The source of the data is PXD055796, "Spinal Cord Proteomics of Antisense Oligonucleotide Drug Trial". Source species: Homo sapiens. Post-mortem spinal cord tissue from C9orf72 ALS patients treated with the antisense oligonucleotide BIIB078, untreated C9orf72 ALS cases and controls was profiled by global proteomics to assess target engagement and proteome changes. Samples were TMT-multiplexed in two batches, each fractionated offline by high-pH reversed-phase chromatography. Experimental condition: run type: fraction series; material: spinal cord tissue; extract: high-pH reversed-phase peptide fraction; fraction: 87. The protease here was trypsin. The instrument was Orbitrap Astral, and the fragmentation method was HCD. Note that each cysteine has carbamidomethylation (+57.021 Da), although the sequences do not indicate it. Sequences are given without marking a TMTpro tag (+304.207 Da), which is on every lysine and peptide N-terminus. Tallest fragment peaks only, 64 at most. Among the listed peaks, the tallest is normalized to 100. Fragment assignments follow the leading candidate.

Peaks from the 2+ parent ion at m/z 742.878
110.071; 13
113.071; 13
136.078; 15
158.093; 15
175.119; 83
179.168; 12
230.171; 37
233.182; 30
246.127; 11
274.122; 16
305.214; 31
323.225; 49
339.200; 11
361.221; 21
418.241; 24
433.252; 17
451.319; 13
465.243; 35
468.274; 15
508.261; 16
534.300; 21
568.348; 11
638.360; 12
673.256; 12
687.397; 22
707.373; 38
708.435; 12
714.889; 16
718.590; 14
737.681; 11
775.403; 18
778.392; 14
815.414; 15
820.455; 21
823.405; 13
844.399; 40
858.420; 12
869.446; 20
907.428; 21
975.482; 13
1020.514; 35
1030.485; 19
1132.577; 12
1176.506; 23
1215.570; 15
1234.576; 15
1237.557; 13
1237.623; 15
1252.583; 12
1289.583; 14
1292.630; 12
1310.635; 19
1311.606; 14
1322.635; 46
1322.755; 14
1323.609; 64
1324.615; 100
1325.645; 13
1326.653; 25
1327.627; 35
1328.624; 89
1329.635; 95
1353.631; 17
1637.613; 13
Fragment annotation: 175.119 is y1 +R | 361.221 is y3 +SV | 418.241 is y4 +G | 778.392 is y7 +LSC | 907.428 is y8 +E | 1020.514 is y9 +I | 465.243 is b1 +C | 707.373 is b3 +IE | 820.455 is b4 +L | 1310.635 is b9 | 158.093 is y1-NH3 | 1292.630 is b9-H2O | 305.214 is tag ion
Candidate: CIELSCGSVR (confidence 99%)
Modifications: only the fixed ones
Monoisotopic mass: 1483.7448 Da
Protein: Sodium/potassium-transporting ATPase subunit alpha-2 (ATP1A2, P50993)
Observed mass: 1483.741 Da
Order not fixed by the main ion series: S5-C6, S8-V9